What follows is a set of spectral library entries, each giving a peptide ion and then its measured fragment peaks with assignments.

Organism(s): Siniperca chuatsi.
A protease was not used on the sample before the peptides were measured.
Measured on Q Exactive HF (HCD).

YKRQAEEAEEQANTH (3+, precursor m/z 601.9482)
101.071 <8.5> <imm(Q)>,
102.055 <17.5> <imm(E)>,
110.072 <31.1> <imm(H)>,
115.086 <7.7>,
129.102 <100.0>,
136.076 <39.1> <imm(Y)>,
147.076 <7.9>,
147.113 <7.0>,
148.060 <5.1>,
156.077 <59.3> <y1>,
173.092 <12.5> <internal-AE-CO>,
183.076 <8.6> <internal-AE-H2O>,
201.087 <12.9> <internal-AE>,
201.122 <6.5>,
213.086 <4.3>,
216.601 <8.4>,
217.083 <4.9>,
231.096 <5.8> <internal-EE-CO>,
239.114 <8.6> <y2-H2O>,
240.097 <6.4>,
240.136 <6.4>,
241.081 <7.7> <internal-EE-H2O>,
257.125 <20.5> <y2>,
259.093 <7.2> <internal-EE>,
310.185 <4.2>,
330.130 <4.6> <internal-AEE>,
354.140 <4.9> <y3-NH3>,
365.703 <6.1>,
371.165 <13.5> <y3>,
374.709 <7.1>,
380.197 <4.9> <b6-NH3(2+)>,
388.704 <8.7> <b6(2+)>,
421.213 <4.3>,
439.231 <6.8>,
442.206 <23.2> <y4>,
444.222 <6.2> <b7-H2O(2+)>,
453.226 <11.5> <b7(2+)>,
465.741 <4.6>,
466.236 <6.5>,
474.748 <8.8>,
479.740 <4.3> <b8-H2O(2+)>,
488.745 <9.8> <b8(2+)>,
552.253 <6.8> <y5-H2O>,
553.254 <15.8>,
553.768 <7.1>,
561.636 <6.3>,
570.261 <7.7> <y5>,
578.295 <5.5>,
596.285 <11.1>,
617.787 <7.1> <b10(2+)>,
647.357 <4.6> <b5>,
681.294 <8.1> <y6-H2O>,
682.307 <4.7>,
699.305 <12.4> <y6>,
748.420 <4.4>,
756.849 <4.3> <y13(2+)>,
776.396 <9.5> <b6>,
828.345 <8.6> <y7>,
905.439 <9.7> <b7>,
948.496 <4.4>,
976.480 <10.5> <b8>,
1105.531 <4.4> <b9>,
1115.557 <4.5>,
1235.558 <4.5>
Reliability: 0.98

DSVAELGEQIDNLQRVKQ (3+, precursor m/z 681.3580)
101.071 <17.1> <imm(Q)>,
102.055 <22.6> <imm(E)>,
104.053 <10.0>,
110.072 <27.7>,
115.087 <9.2>,
120.081 <27.9>,
129.102 <100.0>,
130.050 <19.4> <y1-NH3>,
136.076 <43.8>,
141.102 <9.5>,
143.118 <13.2>,
145.097 <10.4>,
147.076 <22.2> <y1>,
155.081 <12.0>,
157.134 <39.8>,
159.076 <10.7>,
159.113 <10.1>,
169.097 <15.1>,
171.113 <19.8>,
173.092 <28.8>,
175.071 <29.3> <a2>,
185.056 <13.7> <b2-H2O>,
185.129 <25.3>,
187.072 <19.2>,
187.108 <9.7>,
197.129 <13.0>,
201.087 <45.2>,
201.122 <9.7>,
203.066 <42.7> <b2>,
215.139 <20.8>,
225.123 <9.0>,
228.134 <14.6>,
228.171 <9.9>,
243.133 <16.1>,
256.129 <20.7>,
258.109 <14.3>,
275.171 <27.7> <y2>,
284.124 <82.5> <b3-H2O>,
286.103 <17.8>,
300.155 <18.6> <internal-VAE>,
302.134 <33.9> <b3>,
314.171 <10.2> <internal-AEL>,
315.131 <19.4> <internal-GEQ>,
357.138 <13.8>,
373.170 <13.8> <b4>,
501.282 <29.8>,
530.343 <14.1> <y4>,
570.652 <10.3>,
609.319 <14.5>,
658.406 <11.6> <y5>,
665.858 <13.8>,
666.363 <16.0>,
714.385 <39.6> <y12(2+)>,
760.408 <16.5>,
770.926 <24.3> <y13(2+)>,
781.920 <12.6>,
782.421 <13.4>,
806.950 <12.8>,
835.448 <18.6> <y14(2+)>,
854.481 <10.6>,
870.967 <31.9> <y15(2+)>,
885.533 <14.2> <y7>,
1000.555 <24.4> <y8>,
1113.636 <13.6> <y9>
Reliability: 0.99

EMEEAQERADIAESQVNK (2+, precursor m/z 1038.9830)
101.072 <10.0> <imm(Q)>,
102.056 <7.5> <a1>,
115.437 <9.1>,
115.447 <6.2>,
115.493 <8.0>,
115.502 <6.7>,
115.549 <5.7>,
129.102 <55.7> <y1-H2O>,
130.086 <8.7> <y1-NH3>,
147.113 <22.5> <y1>,
199.072 <5.8>,
201.087 <13.9> <internal-EA>,
209.092 <8.8>,
216.098 <25.6> <internal-SQ>,
226.118 <22.8>,
233.095 <11.7> <a2>,
243.080 <6.9> <b2-H2O>,
243.145 <9.9> <y2-H2O>,
244.129 <21.3> <y2-NH3>,
259.094 <10.2> <internal-EE>,
261.091 <10.3> <b2>,
261.156 <100.0> <y2>,
315.166 <5.7> <internal-SQV>,
330.130 <5.8> <internal-EEA>,
360.224 <41.2> <y3>,
372.123 <8.3> <b3-H2O>,
390.137 <5.7> <b3>,
398.167 <5.4>,
471.257 <7.9> <y4-NH3>,
488.284 <11.1> <y4>,
575.315 <39.6> <y5>,
687.307 <8.9> <b12(2+)>,
704.361 <15.3> <y6>,
751.826 <9.2> <b13(2+)>,
775.398 <17.1> <y7>,
779.895 <15.0> <y14(2+)>,
795.344 <7.3> <b14(2+)>,
844.419 <11.0> <y15(2+)>,
888.478 <17.2> <y8>,
908.924 <10.0>,
909.441 <5.5>,
974.457 <7.8> <y17(2+)>,
1003.443 <7.7>,
1017.519 <8.0>,
1021.471 <8.8>,
1021.960 <6.6>,
1029.975 <58.4> <parent-H2O(2+)>,
1074.514 <6.2>,
1171.474 <7.4> <b10-H2O>,
1189.483 <33.4> <b10>,
1284.570 <7.4> <b11-H2O>,
1302.574 <23.1> <b11>,
1355.583 <7.2> <b12-H2O>,
1373.599 <16.7> <b12>,
1484.632 <5.7> <b13-H2O>,
1502.646 <25.0> <b13>,
1571.667 <6.9> <b14-H2O>,
1589.665 <10.5> <b14>,
1700.714 <5.5> <b15-NH3>,
1717.746 <20.1> <b15>,
1788.798 <8.7>,
1816.813 <18.1> <b16>,
1817.788 <11.9>,
1931.803 <6.1>
Reliability: 0.99

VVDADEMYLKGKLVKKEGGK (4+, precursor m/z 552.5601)
101.071 <7.2>,
102.055 <32.6> <imm(E)>,
104.053 <6.7> <imm(M)>,
110.072 <26.8>,
116.071 <10.1>,
120.066 <10.5>,
120.081 <14.5>,
129.102 <100.0> <y1-H2O>,
130.050 <23.5>,
136.076 <18.4> <imm(Y)>,
141.066 <10.1>,
147.076 <16.2>,
147.113 <7.0> <y1>,
148.060 <33.4>,
159.077 <40.9>,
169.098 <7.4>,
169.133 <6.4>,
171.077 <6.6>,
171.149 <71.1> <a2>,
185.092 <7.1>,
187.071 <27.5>,
187.107 <7.2> <y2-NH3>,
189.087 <5.6>,
197.128 <6.1>,
199.072 <12.3>,
199.144 <17.9> <b2>,
201.123 <7.8>,
202.065 <7.8>,
215.103 <7.7>,
216.099 <6.3>,
217.082 <11.4>,
226.120 <5.9>,
226.155 <7.0>,
227.102 <12.7>,
239.114 <9.4>,
240.137 <9.4>,
244.167 <5.7>,
245.077 <13.1>,
261.145 <11.8>,
302.098 <10.7> <internal-DAD>,
487.238 <10.1>,
518.300 <6.0> <y5>,
534.275 <10.7>,
546.565 <14.1>,
561.257 <9.4>,
579.850 <9.2>,
586.383 <7.6> <y11(2+)>,
608.339 <9.0> <y16(3+)>,
632.356 <8.9>,
642.924 <6.6> <y12(2+)>,
644.378 <7.9>,
646.388 <8.1> <y6>,
670.365 <14.8> <y18(3+)>,
671.381 <6.9>,
679.891 <25.0>,
724.454 <13.5> <y13(2+)>,
789.978 <14.1> <y14(2+)>,
827.351 <6.9>,
841.382 <20.6>,
845.355 <10.1>,
854.501 <8.7> <y15(2+)>,
897.922 <6.7>,
912.012 <14.1> <y16(2+)>,
947.513 <6.3> <y17(2+)>
Reliability: 0.99